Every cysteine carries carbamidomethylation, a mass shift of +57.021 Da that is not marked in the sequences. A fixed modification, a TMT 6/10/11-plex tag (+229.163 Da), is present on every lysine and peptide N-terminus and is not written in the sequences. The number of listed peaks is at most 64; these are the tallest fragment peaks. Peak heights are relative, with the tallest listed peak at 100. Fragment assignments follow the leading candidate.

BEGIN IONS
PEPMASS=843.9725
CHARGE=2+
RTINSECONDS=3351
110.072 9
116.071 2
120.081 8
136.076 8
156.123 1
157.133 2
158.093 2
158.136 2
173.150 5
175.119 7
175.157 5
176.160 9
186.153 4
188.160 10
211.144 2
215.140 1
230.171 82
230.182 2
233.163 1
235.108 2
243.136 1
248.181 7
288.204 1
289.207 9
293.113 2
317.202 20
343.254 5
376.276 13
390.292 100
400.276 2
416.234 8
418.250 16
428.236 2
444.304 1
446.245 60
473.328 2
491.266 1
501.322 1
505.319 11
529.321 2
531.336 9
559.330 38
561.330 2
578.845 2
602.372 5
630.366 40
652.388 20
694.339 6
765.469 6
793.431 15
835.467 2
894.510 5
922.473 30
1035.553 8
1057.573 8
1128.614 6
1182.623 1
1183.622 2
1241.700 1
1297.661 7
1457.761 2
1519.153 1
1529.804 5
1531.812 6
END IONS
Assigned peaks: no ion series assigned
Interpretation: unknown
Measured neutral mass: 1685.930 Da

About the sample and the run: The sample originates from Mus musculus. Sample details: strain: C57BL/6 background; material: tibialis anterior muscle; health: mixed: healthy and Duchenne muscular dystrophy models; time: 16 weeks of age; multiplexed genotypes: wild type, mdx, mdx52 (3 mice each); fraction: IEF fraction 60. Proteins were digested with trypsin. Fragment spectra were generated by HCD and measured on Q Exactive.